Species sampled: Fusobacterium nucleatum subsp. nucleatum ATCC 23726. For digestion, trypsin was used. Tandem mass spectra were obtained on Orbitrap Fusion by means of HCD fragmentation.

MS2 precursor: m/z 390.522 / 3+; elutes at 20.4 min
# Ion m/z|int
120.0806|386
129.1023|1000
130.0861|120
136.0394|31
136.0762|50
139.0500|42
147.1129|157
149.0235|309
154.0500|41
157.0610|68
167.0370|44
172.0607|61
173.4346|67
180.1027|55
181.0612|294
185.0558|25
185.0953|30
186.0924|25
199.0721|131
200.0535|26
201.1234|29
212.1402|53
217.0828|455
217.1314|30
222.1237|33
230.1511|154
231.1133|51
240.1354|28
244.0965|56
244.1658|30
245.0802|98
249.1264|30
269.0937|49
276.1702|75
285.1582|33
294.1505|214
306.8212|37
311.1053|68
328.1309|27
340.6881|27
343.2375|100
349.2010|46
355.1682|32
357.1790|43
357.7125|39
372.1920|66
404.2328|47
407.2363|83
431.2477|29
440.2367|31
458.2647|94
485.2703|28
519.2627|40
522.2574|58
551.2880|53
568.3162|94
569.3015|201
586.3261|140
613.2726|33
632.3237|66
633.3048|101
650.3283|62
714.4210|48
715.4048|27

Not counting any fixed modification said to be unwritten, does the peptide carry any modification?
Yes, oxidation on M8.

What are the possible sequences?
#1 DEFKQDLM(+15.99)K, confident, 99%

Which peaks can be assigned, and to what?
129.10: y1-18; 217.08: a2; 120.08: immonium F; 294.15: y2; 147.11: y1; 230.15: y2-64; 586.33: y5-64; 130.09: y1-17; 633.30: y5-17; 343.24: y3-64; 245.08: b2; 458.26: y4-64; 407.24: y3; 372.19: int KQD; 632.32: y5-18; 650.33: y5; 522.26: y4; 714.42: y6-64; 404.23: int FKQ; 357.18: int QDL; 519.26: y8-17^2+

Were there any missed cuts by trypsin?
1, after K4.

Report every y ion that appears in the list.
y1, y2, y3, y4 and y5.